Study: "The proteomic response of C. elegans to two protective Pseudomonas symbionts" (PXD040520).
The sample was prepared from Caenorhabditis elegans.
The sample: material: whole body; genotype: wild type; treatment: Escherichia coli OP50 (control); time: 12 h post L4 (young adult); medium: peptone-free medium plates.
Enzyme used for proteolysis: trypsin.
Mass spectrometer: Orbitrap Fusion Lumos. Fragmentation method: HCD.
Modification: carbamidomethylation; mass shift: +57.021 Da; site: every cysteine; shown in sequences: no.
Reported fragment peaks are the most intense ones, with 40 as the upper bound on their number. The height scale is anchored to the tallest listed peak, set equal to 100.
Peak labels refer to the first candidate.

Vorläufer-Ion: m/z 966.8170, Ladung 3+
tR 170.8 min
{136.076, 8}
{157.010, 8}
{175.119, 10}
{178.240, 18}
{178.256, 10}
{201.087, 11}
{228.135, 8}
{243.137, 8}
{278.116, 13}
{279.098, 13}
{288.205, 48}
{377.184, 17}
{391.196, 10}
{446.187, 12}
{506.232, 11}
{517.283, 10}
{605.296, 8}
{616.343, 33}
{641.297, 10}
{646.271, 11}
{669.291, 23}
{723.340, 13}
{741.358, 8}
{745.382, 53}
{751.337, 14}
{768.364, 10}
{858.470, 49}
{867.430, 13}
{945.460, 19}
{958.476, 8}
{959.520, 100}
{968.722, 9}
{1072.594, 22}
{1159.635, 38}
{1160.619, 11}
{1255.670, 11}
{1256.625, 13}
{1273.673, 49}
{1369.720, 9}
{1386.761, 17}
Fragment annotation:
  175.119 y1 +R
  288.205 y2 +L
  517.283 y4 +ND
  616.343 y5 +V
  745.382 y6 +E
  858.470 y7 +I
  959.520 y8 +T
  1072.594 y9 +L
  1159.635 y10 +S
  1273.673 y11 +N
  1386.761 y12 +I
  279.098 b2 +YD
  506.232 b4 +IN
  669.291 b5 +Y
  768.364 b6 +V
  867.430 b7 +V
  1255.670 y11-H2O
  1369.720 y12-NH3
  751.337 b6-NH3
  641.297 a5
  201.087 int EA
  228.135 int IN
  243.137 int EI
  278.116 int NY
  377.184 int NYV
  391.196 int INY
  446.187 int SQTE
  136.076 imm. Y
Plausible peptides:
- YDINYVVSQTEAEINSLTIEVNDLR (high, 99%)
Mods: none
Molecular formula: C126H200N32O46
Monoisotopic mass: 2897.4294 Da
Mass error: -0.1 ppm
Intensity explained: 82%
Backbone bonds with an ion: 16 of 24
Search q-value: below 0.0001
Protein's organism: Caenorhabditis elegans